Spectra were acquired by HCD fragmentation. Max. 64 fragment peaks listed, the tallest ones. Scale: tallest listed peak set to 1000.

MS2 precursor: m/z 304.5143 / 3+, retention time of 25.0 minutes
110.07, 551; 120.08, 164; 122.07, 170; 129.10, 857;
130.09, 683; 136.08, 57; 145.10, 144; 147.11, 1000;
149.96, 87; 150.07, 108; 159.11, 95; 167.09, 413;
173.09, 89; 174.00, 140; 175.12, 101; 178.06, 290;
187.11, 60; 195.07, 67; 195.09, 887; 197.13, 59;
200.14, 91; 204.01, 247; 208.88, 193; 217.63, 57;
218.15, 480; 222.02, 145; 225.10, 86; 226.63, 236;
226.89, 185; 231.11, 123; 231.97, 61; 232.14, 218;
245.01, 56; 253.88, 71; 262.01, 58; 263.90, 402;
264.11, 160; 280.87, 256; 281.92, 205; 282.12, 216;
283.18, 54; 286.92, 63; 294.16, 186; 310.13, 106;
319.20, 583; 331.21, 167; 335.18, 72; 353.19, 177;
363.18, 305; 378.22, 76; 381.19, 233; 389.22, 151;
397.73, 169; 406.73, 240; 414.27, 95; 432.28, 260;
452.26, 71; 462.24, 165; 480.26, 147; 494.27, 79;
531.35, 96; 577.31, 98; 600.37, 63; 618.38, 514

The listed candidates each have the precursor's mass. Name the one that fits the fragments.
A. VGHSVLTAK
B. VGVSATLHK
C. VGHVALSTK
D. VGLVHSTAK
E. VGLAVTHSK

Option: A; peptide: VGHSVLTAK.

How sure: 99%
Matched peaks:
imm H: 110.07
a2: 129.10
y1-NH3: 130.09
internal-TA-CO: 145.10
y1: 147.11
internal-SV-CO: 159.11
internal-GH-CO: 167.09
internal-TA: 173.09
internal-SV: 187.11
internal-GH: 195.09
y2-H2O: 200.14
y2: 218.15
internal-HS: 225.10
internal-GHS-H2O: 264.11
internal-GHS: 282.12
b3: 294.16
y3: 319.20
a4: 353.19
b4-H2O: 363.18
y7 2+: 378.22
b4: 381.19
y8-H2O 2+: 397.73
y8 2+: 406.73
y4-H2O: 414.27
y4: 432.28
a5: 452.26
b5-H2O: 462.24
b5: 480.26
y5: 531.35
y6-H2O: 600.37
y6: 618.38